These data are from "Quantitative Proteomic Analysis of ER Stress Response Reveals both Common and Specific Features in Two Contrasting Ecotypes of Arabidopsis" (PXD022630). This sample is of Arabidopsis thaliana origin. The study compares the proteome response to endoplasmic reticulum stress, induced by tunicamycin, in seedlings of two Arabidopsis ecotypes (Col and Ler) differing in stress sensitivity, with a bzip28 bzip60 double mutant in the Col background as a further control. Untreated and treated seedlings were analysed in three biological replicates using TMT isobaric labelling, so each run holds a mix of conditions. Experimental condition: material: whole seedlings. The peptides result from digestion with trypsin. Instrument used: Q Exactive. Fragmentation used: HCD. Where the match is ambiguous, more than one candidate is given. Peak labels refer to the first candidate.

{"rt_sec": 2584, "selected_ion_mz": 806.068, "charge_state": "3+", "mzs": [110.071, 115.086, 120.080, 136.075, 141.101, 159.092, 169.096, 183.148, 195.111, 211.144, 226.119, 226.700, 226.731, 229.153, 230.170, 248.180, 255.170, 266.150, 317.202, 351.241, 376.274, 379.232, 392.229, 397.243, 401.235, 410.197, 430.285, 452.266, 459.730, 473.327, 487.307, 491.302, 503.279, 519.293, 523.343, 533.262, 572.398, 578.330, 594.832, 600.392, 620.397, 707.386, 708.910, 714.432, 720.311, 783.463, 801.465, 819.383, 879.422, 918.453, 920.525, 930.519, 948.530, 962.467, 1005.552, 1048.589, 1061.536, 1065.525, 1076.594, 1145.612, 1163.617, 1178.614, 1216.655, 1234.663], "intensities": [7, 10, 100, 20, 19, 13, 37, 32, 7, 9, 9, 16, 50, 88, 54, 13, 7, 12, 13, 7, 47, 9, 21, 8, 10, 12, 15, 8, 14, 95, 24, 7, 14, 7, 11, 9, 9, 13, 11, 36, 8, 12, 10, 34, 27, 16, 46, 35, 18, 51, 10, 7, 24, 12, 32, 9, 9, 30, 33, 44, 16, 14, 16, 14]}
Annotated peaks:
| m/z | ion |
|---|---|
| 376.274 | y1 +K[TMT6plex] |
| 491.302 | y2 +D |
| 578.330 | y3 +S |
| 707.386 | y4 +E |
| 879.422 | y6 +GD |
| 720.311 | b4 |
| 819.383 | b5 +V |
| 918.453 | b6 +V |
| 1065.525 | b7 +F |
| 1178.614 | b8 +L |
| 962.467 | y7-CH4SO |
| 1061.536 | y8-CH4SO |
| 120.080 | immonium F |
| 230.170 | cleaved tag |
Top hit: [TMT6plex]-TC[Carbamidomethyl]NDVVFLLVM[Oxidation]GDESDK[TMT6plex]
Confidence: probable, 90%
Alternatives: none in contention
Calculated monoisotopic mass: 2415.2067 Da
Share of listed intensity explained: 30%
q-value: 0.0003
Measured neutral mass: 2415.182 Da
Residues the ladder does not order: T1-D4, L9-M11, G12-D13